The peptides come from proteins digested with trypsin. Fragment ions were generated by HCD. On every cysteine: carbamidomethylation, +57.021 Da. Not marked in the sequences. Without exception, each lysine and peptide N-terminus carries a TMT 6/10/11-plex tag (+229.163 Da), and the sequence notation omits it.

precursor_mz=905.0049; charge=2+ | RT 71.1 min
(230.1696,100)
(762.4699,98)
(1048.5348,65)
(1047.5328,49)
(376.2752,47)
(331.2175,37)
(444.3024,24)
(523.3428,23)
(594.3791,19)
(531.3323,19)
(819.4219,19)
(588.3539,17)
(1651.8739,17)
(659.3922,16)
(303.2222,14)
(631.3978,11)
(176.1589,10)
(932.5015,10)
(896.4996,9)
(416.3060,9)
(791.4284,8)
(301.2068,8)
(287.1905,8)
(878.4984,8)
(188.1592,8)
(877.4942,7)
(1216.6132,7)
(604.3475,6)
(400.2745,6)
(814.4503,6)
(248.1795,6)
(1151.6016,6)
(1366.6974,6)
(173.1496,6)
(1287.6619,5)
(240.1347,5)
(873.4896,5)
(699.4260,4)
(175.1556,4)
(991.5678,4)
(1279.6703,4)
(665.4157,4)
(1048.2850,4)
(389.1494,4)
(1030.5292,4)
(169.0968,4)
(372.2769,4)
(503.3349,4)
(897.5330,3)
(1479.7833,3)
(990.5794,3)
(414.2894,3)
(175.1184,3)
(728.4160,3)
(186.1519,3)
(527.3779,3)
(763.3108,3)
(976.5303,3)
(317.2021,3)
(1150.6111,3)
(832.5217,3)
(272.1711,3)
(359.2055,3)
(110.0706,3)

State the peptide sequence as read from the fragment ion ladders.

Given a precursor m/z of 905.0049 and a charge of 2+, the neutral mass equals 1807.995 Da.

y series read C-terminus first; origin at water plus a proton (19.018):
y1 376.2752: +357.2574 = K(+229.16)
y2 523.3428: +147.0676 = F
y3 594.3791: +71.0363 = A
y4 665.4157: +71.0366 = A
y5 762.4699: +97.0542 = P
y6 877.4942: +115.0243 = D
y7 990.5794: +113.0852 = L/I
y8 1150.6111: +160.0317 = C(+57.02)
Between the last y ion and the whole peptide (MH+): 658.39 = a gap, left open

b series, reading in from the N-terminus, initial value a proton (1.007):
b1 331.2175: +330.2102 = T with the terminal +229.16
b2 444.3024: +113.0849 = L/I
b3 531.3323: +87.0299 = S
b4 588.3539: +57.0216 = G
b5 659.3922: +71.0383 = A
b6 819.4219: +160.0297 = C(+57.02)
b7 932.5015: +113.0796 = L/I
b8 1047.5328: +115.0313 = D

The assignment is TLSGACLDPAAFK, and calculation gives its mass as 1807.991 Da. Caveat: nothing in these steps tells L from I.

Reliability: 99%
Matched peaks:
tag ion	230.1696
y5	762.4699
b8	1047.5328
y1	376.2752
b1	331.2175
b2	444.3024
y2	523.3428
y3	594.3791
b3	531.3323
b6	819.4219
b4	588.3539
b5	659.3922
a1	303.2222
a5	631.3978
b7	932.5015
a2	416.3060
a6	791.4284
y6+i	878.4984
y6	877.4942
internal PAA	240.1347
y4	665.4157
internal CLD	389.1494
internal PA	169.0968
a3	503.3349
y7	990.5794
y8	1150.6111